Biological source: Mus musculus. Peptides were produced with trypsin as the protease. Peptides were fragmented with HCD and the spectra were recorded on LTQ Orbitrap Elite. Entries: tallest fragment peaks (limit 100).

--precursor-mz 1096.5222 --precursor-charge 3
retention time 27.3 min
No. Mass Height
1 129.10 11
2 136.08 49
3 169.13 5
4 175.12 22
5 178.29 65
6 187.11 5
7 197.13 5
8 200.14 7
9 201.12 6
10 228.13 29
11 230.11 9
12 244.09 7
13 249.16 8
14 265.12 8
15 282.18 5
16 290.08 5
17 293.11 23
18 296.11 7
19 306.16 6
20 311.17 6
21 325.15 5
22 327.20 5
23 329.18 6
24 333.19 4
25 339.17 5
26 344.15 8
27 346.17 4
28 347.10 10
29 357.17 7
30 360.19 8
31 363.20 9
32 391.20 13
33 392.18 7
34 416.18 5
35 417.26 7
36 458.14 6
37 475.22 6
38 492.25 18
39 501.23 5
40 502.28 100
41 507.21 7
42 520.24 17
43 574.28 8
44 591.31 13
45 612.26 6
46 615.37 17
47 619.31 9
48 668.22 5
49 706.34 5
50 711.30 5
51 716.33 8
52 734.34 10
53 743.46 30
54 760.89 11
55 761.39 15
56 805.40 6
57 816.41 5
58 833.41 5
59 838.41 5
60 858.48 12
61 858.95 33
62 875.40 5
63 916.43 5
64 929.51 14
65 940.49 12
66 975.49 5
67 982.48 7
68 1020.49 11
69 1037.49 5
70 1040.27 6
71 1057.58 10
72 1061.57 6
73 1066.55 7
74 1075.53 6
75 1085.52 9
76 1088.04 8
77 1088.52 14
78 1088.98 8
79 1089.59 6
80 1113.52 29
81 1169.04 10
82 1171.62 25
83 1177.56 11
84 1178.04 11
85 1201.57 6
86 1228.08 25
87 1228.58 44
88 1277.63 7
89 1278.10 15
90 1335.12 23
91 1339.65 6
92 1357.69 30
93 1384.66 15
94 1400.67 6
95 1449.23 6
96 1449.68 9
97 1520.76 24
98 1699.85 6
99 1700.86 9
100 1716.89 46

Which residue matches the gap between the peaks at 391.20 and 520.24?
A gap of 129.04 fits glutamate (E), residue mass 129.04.

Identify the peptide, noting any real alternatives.
GGLYEVDVTQGEC[Carbamidomethyl]YPVYWNQADKIPVMR (confidence 99%)

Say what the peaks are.
| m/z | ion |
|---|---|
| 175.12 | y1 |
| 306.16 | y2 |
| 502.28 | y4 |
| 615.37 | y5 |
| 743.46 | y6 |
| 858.48 | y7 |
| 929.51 | y8 |
| 1057.58 | y9 |
| 1171.62 | y10 |
| 1357.69 | y11 |
| 1520.76 | y12 |
| 760.89 | y12(2+) |
| 1716.89 | y14 |
| 858.95 | y14(2+) |
| 940.49 | y15(2+) |
| 1020.49 | y16(2+) |
| 1113.52 | y18(2+) |
| 1177.56 | y19(2+) |
| 1228.08 | y20(2+) |
| 1277.63 | y21(2+) |
| 1335.12 | y22(2+) |
| 1384.66 | y23(2+) |
| 228.13 | b3 |
| 391.20 | b4 |
| 520.24 | b5 |
| 619.31 | b6 |
| 734.34 | b7 |
| 833.41 | b8 |
| 1699.85 | y14-NH3 |
| 1169.04 | y19-NH3(2+) |
| 716.33 | b7-H2O |
| 916.43 | b9-H2O |
| 200.14 | a3 |
| 363.20 | a4 |
| 492.25 | a5 |
| 591.31 | a6 |
| 706.34 | a7 |
| 805.40 | a8 |
| 169.13 | int PV-CO |
| 197.13 | int PV |
| 201.12 | int VT |
| 230.11 | int TQ |
| 265.12 | int YE-CO |
| 290.08 | int EC[Carbamidomethyl] |
| 293.11 | int YE |
| 311.17 | int VTQ-H2O |
| 329.18 | int VTQ |
| 344.15 | int EVD |
| 347.10 | int GEC[Carbamidomethyl] |
| 360.19 | int YPV |
| 392.18 | int YEV |
| 416.18 | int TQGE |
| 507.21 | int YEVD |
| 136.08 | imm(Y) |
| 761.39 | y12(2+)+i |
| 1228.58 | y20(2+)+i |
| 1700.86 | y14-NH3+i |